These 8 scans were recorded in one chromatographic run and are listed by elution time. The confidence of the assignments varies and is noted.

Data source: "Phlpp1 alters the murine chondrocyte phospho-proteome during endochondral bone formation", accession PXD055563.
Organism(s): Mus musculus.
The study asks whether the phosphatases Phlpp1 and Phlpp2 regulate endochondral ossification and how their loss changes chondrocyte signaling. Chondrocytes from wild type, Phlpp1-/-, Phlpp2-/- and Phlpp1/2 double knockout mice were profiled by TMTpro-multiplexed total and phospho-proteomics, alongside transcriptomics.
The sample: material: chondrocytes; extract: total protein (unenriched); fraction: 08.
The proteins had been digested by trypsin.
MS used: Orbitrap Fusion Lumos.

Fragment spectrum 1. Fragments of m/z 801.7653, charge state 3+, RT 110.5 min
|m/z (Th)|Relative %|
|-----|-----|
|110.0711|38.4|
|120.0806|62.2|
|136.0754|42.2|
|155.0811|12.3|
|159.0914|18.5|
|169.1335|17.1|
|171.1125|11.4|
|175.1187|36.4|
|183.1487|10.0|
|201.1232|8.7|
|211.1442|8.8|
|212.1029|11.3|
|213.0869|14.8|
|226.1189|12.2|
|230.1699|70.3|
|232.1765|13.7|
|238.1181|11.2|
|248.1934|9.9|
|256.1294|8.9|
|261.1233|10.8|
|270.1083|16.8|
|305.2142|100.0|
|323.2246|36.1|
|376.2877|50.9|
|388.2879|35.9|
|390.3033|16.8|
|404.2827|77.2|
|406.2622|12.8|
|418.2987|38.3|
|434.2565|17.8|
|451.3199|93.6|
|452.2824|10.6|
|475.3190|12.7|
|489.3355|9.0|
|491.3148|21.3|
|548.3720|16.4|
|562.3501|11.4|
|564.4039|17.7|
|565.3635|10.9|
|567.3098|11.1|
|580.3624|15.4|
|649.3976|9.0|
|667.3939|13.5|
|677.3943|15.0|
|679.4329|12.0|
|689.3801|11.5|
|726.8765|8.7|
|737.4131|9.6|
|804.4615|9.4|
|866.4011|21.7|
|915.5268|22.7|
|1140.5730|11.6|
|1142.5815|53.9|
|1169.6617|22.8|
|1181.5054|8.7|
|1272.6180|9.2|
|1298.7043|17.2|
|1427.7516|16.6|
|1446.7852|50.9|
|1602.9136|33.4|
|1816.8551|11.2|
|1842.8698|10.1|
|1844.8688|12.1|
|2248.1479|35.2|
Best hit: [TMTpro]-VSWLGEEPVAGVWSEK[TMTpro] with a sodium ion in place of a proton (+21.982 Da); the site is not settled [40%]
Peaks accounted for: 159.0914 imm W, 305.2142 tag ion, 376.2877 a1+, 404.2827 b1+, 451.3199 y1+, 491.3148 b2+, 649.3976 a3+, 677.3943 b3+, 689.3801 y3+, 1298.7043 y9+, 1427.7516 y10+

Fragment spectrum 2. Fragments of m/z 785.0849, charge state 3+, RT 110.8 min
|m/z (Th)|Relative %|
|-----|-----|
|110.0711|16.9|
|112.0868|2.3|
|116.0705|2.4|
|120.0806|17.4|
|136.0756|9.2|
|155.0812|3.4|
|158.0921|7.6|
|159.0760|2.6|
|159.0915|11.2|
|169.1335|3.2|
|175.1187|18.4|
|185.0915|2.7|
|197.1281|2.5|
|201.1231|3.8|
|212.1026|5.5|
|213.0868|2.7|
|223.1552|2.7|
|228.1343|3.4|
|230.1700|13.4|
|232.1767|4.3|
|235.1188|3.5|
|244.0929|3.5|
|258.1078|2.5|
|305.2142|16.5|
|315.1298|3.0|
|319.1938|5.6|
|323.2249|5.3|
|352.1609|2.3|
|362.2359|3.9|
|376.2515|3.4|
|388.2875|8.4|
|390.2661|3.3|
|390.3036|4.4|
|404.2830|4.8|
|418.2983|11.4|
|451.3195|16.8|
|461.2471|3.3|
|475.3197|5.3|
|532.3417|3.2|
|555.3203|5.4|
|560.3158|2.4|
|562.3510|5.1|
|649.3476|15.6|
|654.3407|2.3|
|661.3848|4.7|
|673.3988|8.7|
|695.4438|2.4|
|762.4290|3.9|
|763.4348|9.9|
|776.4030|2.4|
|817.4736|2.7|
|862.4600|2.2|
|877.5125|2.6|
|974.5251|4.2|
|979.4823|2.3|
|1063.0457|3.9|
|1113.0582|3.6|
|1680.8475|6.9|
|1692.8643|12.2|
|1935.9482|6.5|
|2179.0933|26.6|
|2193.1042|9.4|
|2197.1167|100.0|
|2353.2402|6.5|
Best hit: [TMTpro]-LNEAAAGLNQAATELVQASR with a sodium ion in place of a proton (+21.982 Da) (unlocalised) [40%]
Peaks accounted for: 112.0868 imm R-NH3, 158.0921 y1-NH3+, 175.1187 y1+, 305.2142 tag ion, 315.1298 internal-NEA, 390.3036 a1+, 418.2983 b1+, 461.2471 y4+, 532.3417 b2+, 560.3158 y5+, 661.3848 b3+, 673.3988 y6+, 979.4823 y9-NH3+, 1680.8475 b14+, 1692.8643 y17+, 1935.9482 y19+, 2353.2402 p+

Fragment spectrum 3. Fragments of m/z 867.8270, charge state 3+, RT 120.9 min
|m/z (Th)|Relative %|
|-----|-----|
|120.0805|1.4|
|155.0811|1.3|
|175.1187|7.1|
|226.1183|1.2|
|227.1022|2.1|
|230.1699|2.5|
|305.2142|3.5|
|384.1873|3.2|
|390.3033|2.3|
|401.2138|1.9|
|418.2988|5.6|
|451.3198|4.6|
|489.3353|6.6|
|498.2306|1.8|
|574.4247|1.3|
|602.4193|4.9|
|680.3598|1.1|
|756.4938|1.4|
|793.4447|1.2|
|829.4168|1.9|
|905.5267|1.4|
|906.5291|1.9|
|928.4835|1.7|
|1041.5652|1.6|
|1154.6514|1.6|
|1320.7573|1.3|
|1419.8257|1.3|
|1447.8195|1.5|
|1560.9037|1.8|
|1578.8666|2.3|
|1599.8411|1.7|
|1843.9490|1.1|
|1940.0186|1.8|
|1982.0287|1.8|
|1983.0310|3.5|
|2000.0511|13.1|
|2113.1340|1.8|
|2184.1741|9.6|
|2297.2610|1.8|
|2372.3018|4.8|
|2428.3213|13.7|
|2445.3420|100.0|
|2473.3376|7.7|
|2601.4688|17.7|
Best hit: none found

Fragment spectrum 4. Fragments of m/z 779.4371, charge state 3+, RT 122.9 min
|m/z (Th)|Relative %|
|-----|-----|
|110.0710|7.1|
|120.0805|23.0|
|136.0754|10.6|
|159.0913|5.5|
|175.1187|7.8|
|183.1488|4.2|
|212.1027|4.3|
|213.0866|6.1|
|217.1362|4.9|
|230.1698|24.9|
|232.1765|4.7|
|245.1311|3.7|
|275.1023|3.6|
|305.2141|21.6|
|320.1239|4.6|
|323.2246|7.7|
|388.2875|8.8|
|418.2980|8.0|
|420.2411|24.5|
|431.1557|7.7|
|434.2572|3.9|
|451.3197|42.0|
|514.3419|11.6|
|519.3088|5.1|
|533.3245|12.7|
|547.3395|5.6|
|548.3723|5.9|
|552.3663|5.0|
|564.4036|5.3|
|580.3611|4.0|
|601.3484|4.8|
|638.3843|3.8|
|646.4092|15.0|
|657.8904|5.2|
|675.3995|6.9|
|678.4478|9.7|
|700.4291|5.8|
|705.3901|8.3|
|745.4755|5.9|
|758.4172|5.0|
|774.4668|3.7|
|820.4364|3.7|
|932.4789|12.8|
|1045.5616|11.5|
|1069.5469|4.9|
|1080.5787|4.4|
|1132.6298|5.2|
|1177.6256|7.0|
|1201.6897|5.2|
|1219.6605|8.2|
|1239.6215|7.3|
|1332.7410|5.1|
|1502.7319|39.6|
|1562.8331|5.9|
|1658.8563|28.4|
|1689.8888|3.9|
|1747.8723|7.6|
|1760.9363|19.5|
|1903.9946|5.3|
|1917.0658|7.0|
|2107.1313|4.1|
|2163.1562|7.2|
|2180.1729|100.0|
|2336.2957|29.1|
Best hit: [TMTpro]-DLLQTELSGFLDVQK[TMTpro] plus a sodium ion in place of a proton (+21.982 Da), site not determined [90%]
Peaks accounted for: 120.0805 imm F, 305.2141 tag ion, 420.2411 b1+, 451.3197 y1+, 533.3245 b2+, 646.4092 b3+, 678.4478 y3+, 774.4668 b4+, 1132.6298 y7+, 1219.6605 y8+, 1332.7410 y9+, 1562.8331 y11+, 1658.8563 b12+, 1917.0658 y14+, 2336.2957 p+

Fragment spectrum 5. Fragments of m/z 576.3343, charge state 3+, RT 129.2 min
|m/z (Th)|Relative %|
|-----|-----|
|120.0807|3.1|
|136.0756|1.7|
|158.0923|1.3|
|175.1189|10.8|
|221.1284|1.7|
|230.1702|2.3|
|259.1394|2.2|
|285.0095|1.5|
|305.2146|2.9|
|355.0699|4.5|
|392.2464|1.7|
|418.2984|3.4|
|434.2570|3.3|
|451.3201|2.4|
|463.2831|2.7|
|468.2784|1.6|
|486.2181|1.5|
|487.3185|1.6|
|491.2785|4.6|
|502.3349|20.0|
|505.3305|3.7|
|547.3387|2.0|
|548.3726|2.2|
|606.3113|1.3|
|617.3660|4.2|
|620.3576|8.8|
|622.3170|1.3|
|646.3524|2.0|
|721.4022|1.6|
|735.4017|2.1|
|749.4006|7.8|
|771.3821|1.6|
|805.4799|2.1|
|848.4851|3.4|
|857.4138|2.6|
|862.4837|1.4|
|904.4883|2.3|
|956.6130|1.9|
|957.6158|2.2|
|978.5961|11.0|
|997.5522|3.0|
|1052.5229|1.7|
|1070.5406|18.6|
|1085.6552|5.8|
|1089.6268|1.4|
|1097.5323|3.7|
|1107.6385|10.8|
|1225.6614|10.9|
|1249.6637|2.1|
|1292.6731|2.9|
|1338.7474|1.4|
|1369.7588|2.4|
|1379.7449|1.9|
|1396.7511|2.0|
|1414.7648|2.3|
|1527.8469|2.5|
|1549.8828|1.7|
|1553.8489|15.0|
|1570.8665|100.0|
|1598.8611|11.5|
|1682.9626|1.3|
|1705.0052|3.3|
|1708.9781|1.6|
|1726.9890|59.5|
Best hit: [TMTpro]-LSDEILIDILTR with a sodium ion in place of a proton (+21.982 Da); the site is not settled [90%]
Peaks accounted for: 158.0923 y1-NH3+, 175.1189 y1+, 259.1394 y2-NH3+, 305.2146 tag ion, 418.2984 b1+, 487.3185 b2-H2O+, 502.3349 y4+, 505.3305 b2+, 617.3660 y5+, 620.3576 b3+, 646.3524 y11-H2O++, 771.3821 b4+, 956.6130 y8+, 957.6158 y8+ isotope, 997.5522 b6+, 1089.6268 y9-H2O+, 1107.6385 y9+, 1225.6614 b8+, 1292.6731 y11-NH3+, 1338.7474 b9+, 1726.9890 p+

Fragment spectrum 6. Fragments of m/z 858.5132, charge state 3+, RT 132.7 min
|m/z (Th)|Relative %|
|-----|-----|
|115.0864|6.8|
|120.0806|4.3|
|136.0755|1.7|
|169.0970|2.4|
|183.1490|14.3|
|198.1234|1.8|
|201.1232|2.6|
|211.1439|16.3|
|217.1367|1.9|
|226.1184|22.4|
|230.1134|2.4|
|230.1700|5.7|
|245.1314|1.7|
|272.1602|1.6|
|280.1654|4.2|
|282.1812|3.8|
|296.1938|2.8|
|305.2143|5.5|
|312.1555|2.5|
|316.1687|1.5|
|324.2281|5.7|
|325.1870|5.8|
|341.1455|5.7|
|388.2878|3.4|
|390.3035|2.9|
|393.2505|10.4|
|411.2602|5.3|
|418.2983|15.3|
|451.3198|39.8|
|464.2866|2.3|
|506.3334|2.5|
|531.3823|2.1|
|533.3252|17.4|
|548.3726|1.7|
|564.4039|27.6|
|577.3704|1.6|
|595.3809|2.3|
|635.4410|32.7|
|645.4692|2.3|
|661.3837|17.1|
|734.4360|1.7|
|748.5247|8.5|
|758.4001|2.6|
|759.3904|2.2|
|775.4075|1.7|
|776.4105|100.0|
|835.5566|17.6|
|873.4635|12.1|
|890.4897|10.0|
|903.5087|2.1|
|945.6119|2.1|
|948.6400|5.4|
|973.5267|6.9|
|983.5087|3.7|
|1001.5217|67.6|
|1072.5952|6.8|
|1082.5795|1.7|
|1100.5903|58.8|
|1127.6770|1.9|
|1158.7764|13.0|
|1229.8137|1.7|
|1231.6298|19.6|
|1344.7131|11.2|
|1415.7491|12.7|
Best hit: [TMTpro]-IN[Deamidated]QDPQVMLAPLISIALK[TMTpro] [99%]
Precursor error: +0.7 ppm
Peaks accounted for: 169.0970 internal-AP, 183.1490 internal-PL-CO, 198.1234 internal-PQ-CO, 201.1232 internal-IS, 211.1439 internal-PL, 217.1367 internal-ML-CO, 226.1184 internal-PQ, 245.1314 internal-ML, 272.1602 internal-SIA, 282.1812 internal-LAP, 305.2143 tag ion, 316.1687 internal-MLA, 324.2281 internal-PLI, 325.1870 internal-PQV, 341.1455 internal-QDP, 390.3035 a1+, 411.2602 internal-PLIS, 418.2983 b1+, 451.3198 y1+, 533.3252 b2+, 564.4039 y2+, 595.3809 internal-PLISIA, 635.4410 y3+, 661.3837 b3+, 748.5247 y4+, 758.4001 b4-H2O+, 759.3904 b4-NH3+, 776.4105 b4+, 835.5566 y5+, 873.4635 b5+, 948.6400 y6+, 973.5267 a6+, 983.5087 b6-H2O+, 1001.5217 b6+, 1072.5952 a7+, 1082.5795 b7-H2O+, 1100.5903 b7+, 1158.7764 y8+, 1229.8137 y9+, 1231.6298 b8+, 1344.7131 b9+, 1415.7491 b10+

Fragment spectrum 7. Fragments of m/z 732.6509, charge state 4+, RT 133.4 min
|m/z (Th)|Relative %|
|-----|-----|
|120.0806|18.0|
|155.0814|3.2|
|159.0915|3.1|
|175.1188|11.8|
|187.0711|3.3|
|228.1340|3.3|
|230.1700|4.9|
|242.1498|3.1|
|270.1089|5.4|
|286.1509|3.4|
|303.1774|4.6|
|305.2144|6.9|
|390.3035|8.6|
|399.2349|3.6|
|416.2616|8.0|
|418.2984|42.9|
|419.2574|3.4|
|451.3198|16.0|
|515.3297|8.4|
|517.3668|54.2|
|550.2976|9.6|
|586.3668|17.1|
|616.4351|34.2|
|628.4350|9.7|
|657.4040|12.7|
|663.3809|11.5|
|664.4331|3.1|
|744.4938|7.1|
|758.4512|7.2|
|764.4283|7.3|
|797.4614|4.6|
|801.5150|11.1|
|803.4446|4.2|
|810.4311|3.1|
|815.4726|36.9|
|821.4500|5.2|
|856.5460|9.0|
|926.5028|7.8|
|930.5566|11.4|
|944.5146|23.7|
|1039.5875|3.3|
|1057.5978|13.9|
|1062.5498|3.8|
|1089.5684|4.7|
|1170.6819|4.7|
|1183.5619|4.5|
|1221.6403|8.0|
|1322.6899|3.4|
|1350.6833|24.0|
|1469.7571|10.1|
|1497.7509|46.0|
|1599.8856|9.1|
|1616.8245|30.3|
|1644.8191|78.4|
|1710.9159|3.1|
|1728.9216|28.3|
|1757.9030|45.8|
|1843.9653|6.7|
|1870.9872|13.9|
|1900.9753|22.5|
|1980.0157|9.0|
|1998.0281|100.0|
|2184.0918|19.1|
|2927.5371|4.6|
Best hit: [TMTpro]-IVVQGEPGDEFFIILEGTAAVLQR and a sodium ion in place of a proton (+21.982 Da), position not fixed by the fragments [90%]
Peaks accounted for: 120.0806 imm F, 155.0814 internal-PG, 175.1188 y1+, 187.0711 internal-GE, 228.1340 internal-VQ, 242.1498 internal-LQ, 270.1089 internal-PGD, 286.1509 y2-NH3+, 303.1774 y2+, 305.2144 tag ion, 390.3035 a1+, 399.2349 y3-NH3+, 416.2616 y3+, 418.2984 b1+, 515.3297 y4+, 517.3668 b2+, 586.3668 y5+, 616.4351 b3+, 657.4040 y6+, 744.4938 b4+, 758.4512 y7+, 797.4614 y8-H2O+, 801.5150 b5+, 815.4726 y8+, 926.5028 y9-H2O+, 930.5566 b6+, 944.5146 y9+, 1039.5875 y10-H2O+, 1057.5978 y10+, 1170.6819 y11+, 1322.6899 a10+, 1350.6833 b10+, 1469.7571 a11+, 1497.7509 b11+, 1616.8245 a12+, 1644.8191 b12+, 1710.9159 y15-H2O+, 1728.9216 y15+, 1757.9030 b13+, 1843.9653 y16+, 1870.9872 b14+, 1900.9753 y17+, 1980.0157 y18-H2O+, 1998.0281 y18+, 2184.0918 y20+

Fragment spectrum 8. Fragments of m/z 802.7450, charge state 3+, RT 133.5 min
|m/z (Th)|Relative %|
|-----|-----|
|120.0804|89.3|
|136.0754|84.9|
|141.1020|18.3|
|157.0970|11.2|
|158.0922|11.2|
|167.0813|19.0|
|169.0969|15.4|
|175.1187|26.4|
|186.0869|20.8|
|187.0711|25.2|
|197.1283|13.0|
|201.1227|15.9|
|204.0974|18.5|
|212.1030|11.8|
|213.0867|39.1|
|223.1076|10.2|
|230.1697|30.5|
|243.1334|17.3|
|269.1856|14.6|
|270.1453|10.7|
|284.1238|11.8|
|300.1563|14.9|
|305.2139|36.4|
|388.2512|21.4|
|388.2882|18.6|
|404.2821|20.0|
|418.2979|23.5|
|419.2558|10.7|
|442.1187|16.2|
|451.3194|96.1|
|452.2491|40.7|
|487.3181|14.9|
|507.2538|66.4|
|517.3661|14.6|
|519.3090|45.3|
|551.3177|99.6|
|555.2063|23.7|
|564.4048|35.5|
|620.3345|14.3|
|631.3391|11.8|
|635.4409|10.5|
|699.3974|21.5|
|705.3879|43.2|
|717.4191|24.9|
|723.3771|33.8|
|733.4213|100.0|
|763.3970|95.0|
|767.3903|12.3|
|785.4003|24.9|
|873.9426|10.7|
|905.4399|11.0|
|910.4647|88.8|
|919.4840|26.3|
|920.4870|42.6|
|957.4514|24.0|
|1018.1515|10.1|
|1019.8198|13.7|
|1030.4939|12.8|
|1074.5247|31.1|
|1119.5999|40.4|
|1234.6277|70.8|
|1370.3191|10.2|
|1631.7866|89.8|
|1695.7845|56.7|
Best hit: unidentified